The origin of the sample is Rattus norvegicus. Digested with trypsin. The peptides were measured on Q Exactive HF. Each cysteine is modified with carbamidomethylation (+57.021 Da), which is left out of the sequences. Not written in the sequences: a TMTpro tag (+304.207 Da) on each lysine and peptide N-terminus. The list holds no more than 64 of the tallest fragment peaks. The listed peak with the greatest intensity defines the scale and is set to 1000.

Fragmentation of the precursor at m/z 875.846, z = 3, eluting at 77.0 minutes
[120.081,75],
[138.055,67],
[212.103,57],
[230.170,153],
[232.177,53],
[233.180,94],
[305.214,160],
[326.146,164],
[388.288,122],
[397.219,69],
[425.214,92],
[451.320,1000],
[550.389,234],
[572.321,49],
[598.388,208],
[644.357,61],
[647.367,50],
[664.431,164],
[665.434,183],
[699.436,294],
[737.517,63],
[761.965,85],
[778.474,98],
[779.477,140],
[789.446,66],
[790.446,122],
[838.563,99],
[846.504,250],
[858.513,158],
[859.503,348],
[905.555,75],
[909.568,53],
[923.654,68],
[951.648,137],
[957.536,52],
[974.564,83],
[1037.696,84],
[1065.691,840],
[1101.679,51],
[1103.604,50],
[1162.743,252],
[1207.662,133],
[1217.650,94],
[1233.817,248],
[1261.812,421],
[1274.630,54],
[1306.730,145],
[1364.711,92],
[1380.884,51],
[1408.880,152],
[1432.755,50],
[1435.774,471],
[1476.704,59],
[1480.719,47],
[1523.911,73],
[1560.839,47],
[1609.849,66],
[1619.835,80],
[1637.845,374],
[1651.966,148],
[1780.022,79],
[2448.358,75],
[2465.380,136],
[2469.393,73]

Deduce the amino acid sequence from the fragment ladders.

Precursor m/z 875.846 at 3+ works out to 2624.516 Da neutral mass.

The y-ion series, read from the C-terminus, with a start of 19.018 (water plus a proton):
y1 451.320: +432.302 = K(+304.21)
y2 598.388: +147.068 = F
y3 699.436: +101.048 = T
y4 846.504: +147.068 = F
y5 974.564: +128.060 = Q
y6 1103.604: +129.040 = E
y7 1217.650: +114.046 = N
y8 1364.711: +147.061 = F
y10 1560.839: +196.128 = a gap consistent with P + V
MH+ exceeds the last y ion by 1064.68, corresponding to unidentified residues

From the N-terminus, the b series, with one proton (1.007) as its origin:
b1 737.517: +736.510 = K(+304.21) with the terminal +304.21
b2 838.563: +101.046 = T
b3 951.648: +113.085 = L/I
b4 1065.691: +114.043 = N
b5 1162.743: +97.052 = P
b6 1261.812: +99.069 = V
b7 1408.880: +147.068 = F
b9 1651.966: +243.086 = a gap consistent with D + Q, or E + N, or G + W
b10 1780.022: +128.056 = Q

Record: peptide KTLNPVFNEQFTFK, matched; mass 2624.515 Da, calculated. Telling L from I takes more than these masses.

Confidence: near certain, 99%
Ion assignments: imm F = 120.081, internal NP = 212.103, whole tag = 305.214, y1 = 451.320, y2 = 598.388, y3 = 699.436, b1 = 737.517, b8++ = 761.965, b2 = 838.563, y4 = 846.504, a3 = 923.654, b3 = 951.648, y5-NH3 = 957.536, y5 = 974.564, a4 = 1037.696, b4 = 1065.691, y6 = 1103.604, b5 = 1162.743, y7 = 1217.650, a6 = 1233.817, b6 = 1261.812, y8 = 1364.711, a7 = 1380.884, b7 = 1408.880, y10 = 1560.839, b9 = 1651.966, b10 = 1780.022